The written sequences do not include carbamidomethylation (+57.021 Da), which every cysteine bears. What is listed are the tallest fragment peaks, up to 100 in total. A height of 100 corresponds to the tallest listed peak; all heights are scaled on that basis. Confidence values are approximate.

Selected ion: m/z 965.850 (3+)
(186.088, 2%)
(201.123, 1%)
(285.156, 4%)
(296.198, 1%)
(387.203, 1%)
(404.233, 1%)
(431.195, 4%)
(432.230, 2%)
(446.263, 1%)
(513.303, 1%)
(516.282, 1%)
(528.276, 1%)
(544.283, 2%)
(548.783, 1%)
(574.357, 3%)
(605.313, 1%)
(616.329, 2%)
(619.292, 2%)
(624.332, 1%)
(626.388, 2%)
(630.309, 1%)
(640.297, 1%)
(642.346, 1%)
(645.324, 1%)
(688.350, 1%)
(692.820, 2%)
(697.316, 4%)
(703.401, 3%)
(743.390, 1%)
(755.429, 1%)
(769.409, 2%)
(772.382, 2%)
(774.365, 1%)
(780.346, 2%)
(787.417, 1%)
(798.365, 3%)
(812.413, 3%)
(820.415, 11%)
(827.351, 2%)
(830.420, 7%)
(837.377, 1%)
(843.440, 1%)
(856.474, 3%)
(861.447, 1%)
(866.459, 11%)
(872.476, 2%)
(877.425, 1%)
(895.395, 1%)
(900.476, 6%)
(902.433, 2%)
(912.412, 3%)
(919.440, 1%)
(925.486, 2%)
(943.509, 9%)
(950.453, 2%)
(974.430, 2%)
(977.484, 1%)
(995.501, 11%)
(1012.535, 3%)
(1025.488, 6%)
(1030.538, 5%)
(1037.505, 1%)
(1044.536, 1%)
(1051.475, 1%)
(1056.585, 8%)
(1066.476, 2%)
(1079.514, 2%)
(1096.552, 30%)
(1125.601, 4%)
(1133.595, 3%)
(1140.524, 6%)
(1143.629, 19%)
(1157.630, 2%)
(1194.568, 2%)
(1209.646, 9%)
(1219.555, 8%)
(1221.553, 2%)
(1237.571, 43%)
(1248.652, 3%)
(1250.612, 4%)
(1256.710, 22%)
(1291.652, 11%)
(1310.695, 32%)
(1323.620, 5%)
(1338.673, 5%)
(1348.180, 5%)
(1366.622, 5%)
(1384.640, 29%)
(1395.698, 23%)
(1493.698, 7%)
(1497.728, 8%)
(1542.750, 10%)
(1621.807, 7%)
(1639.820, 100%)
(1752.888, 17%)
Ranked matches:
- VTLSTEGVDKIIPFGEITEYEKEGLK (secure, 99%)
Mods: none
Monoisotopic mass: 2894.5165 Da
Matched intensity: 55%
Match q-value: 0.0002
Source protein: Malate dehydrogenase (PPAR00522_LOCUS17819, A0A6U0Y689)
Position in protein: 290-315
Observed mass: 2894.528 Da
Stretches of unproven order: V1-T2, S4-G7, E23-K26
Labelled peaks: 1639.820 is y14, 1096.552 is y9, 1395.698 is y12, 1256.710 is b12, 1143.629 is b11, 1752.888 is y15, 820.415 is y14 2+, 995.501 is y8, 1291.652 is y23 2+, 866.459 is y7, 1542.750 is y13, 1209.646 is y10, 1621.807 is y14-H2O, 900.476 is b17 2+, 1030.538 is b10, 1338.673 is y11, 1125.601 is b11-H2O, 431.195 is PFGE internal, 574.357 is y5, 703.401 is y6, 1012.535 is b10-H2O, 769.409 is b8-H2O, 902.433 is b9, 1079.514 is y9-NH3, 688.350 is b7, 201.123 is b2, 446.263 is y4, 548.783 is y9 2+, 296.198 is b3-H2O, 787.417 is b8, 977.484 is y8-H2O, 605.313 is y10 2+, 645.324 is PFGEIT internal, 861.447 is y23 3+

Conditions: Sample organism: Polytomella sp. SAG 198.80. Experimental condition: strain: SAG 198.80; material: cells; medium: HBP medium with butyrate (1 gC/L); time: exponential growth phase. The sample was digested using trypsin. MS used: Q Exactive HF.